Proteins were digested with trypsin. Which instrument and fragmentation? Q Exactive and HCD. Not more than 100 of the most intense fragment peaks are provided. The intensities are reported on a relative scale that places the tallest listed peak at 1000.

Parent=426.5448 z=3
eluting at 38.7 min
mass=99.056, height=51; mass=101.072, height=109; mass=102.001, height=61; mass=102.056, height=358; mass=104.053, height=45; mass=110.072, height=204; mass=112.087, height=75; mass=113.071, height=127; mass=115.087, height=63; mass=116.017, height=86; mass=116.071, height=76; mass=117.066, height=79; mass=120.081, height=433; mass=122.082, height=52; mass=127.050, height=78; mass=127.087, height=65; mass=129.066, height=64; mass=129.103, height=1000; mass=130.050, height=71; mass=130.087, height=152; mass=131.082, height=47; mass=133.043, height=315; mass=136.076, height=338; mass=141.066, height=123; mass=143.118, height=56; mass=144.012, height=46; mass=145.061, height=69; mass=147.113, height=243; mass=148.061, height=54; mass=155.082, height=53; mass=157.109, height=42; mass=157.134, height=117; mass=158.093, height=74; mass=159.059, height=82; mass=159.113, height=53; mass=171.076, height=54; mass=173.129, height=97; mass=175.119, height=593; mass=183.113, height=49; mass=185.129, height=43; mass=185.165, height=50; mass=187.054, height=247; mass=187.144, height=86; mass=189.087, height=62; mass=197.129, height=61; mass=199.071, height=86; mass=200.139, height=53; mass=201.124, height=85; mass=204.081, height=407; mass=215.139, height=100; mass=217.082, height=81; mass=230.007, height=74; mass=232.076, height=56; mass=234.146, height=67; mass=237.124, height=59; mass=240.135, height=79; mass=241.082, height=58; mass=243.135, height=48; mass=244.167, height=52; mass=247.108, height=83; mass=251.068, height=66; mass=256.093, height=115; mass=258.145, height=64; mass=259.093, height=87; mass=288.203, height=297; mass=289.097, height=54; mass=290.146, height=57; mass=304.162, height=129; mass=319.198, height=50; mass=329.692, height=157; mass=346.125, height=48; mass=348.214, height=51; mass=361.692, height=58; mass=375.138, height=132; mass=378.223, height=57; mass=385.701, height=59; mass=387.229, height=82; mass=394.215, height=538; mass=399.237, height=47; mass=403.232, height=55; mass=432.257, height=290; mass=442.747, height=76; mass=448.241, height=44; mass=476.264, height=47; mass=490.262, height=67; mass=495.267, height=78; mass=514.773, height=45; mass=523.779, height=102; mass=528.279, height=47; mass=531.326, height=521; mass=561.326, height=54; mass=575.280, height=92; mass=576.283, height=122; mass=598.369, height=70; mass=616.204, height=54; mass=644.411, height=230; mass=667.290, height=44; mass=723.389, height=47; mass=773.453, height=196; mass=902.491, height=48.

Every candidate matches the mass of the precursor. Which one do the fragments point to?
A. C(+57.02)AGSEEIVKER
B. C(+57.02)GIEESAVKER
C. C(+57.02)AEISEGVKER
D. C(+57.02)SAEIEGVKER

Answer: A (C(+57.02)AGSEEIVKER). The matched b and y ions number 12 for A, 4 for B, 6 for C and 4 for D.

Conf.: 0.99
Peak annotations: 102.056 immonium E; 112.087 immonium R-NH3; 133.043 a1; 157.109 y1-H2O; 158.093 y1-NH3; 175.119 y1; 204.081 a2; 232.076 b2; 289.097 b3; 304.162 y2; 346.125 int SEE; 378.223 y6-H2O(2+); 387.229 y6(2+); 432.257 y3; 442.747 y7-H2O(2+); 495.267 y8(2+); 514.773 y9-H2O(2+); 523.779 y9(2+); 531.326 y4; 616.204 b6-H2O; 644.411 y5; 773.453 y6; 902.491 y7